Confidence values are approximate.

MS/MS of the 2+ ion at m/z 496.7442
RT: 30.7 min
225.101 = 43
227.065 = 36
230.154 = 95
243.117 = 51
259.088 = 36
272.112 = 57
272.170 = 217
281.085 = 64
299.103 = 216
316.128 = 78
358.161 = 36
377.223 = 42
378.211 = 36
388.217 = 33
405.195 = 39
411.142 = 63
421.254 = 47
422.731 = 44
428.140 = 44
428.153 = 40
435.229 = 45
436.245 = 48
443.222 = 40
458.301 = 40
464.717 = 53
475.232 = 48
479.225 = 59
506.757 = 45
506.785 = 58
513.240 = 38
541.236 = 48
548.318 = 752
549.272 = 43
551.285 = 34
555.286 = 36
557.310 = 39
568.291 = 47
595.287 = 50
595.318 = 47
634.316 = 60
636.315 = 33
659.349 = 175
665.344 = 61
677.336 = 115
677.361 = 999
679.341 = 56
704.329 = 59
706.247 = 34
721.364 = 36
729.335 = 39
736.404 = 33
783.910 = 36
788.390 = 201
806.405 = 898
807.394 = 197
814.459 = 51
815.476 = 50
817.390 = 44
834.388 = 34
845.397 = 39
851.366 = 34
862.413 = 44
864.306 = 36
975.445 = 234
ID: WEELYPR [secure, 99%]
Mods: none
Chemical formula: C47H65N11O13
Bond coverage: 5 of 6
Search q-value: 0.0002
From protein: Bifunctional protein PutA (putA, A0A0H3C5Q1)
Organism: Caulobacter vibrioides
Residues the ladder does not order: P6-R7
Fragment ions: 677.361 [y5], 806.405 [y6], 548.318 [y4], 272.170 [y2], 788.390 [y6-H2O], 659.349 [y5-H2O], 316.128 [b2], 435.229 [y3]

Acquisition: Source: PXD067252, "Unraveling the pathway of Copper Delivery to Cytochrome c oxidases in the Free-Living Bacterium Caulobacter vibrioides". The material is from Caulobacter vibrioides NA1000. Peptides were generated by digestion with trypsin. The instrument in this experiment was timsTOF Pro.